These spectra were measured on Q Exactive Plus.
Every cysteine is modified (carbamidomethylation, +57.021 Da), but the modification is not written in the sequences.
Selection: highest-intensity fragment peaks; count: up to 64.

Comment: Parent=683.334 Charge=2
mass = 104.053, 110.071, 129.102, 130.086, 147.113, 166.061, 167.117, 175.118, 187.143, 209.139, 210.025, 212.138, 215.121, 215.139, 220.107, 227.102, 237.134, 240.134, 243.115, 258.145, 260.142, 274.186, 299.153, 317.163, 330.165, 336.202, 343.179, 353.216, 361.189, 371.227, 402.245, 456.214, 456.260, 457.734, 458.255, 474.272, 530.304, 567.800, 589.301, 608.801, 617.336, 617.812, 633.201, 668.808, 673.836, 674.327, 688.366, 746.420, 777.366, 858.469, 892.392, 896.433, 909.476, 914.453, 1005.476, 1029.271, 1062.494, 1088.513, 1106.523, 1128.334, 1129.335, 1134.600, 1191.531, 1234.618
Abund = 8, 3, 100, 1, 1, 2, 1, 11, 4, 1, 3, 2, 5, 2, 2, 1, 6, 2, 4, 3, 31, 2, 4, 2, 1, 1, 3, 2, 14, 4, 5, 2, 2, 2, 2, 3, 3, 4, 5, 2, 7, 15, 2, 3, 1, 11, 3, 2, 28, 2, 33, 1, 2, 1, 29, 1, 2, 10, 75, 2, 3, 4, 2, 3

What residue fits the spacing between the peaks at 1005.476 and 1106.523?
A gap of 101.047 fits threonine (T), residue mass 101.048.

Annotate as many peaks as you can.
175.118 y(1) +R
274.186 y(2) +V
402.245 y(4) +GA
530.304 y(5) +Q
617.336 y(6) +S
777.366 y(7) +C
892.392 y(8) +D
1005.476 y(9) +L
1106.523 y(10) +T
1234.618 y(11) +K
617.812 y(11)²⁺
260.142 b(2) +MK
361.189 b(3) +T
474.272 b(4) +L
589.301 b(5) +D
1088.513 y(10)-H2O
608.801 y(11)-H2O²⁺
243.115 b(2)-NH3
343.179 b(3)-H2O
456.260 b(4)-H2O
674.327 p-H2O²⁺
187.143 internal-TL-CO
215.139 internal-TL
330.165 internal-TLD
458.255 internal-KTLD
104.053 Imm-M

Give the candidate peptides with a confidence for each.
MKTLDCSQGAVR (99%)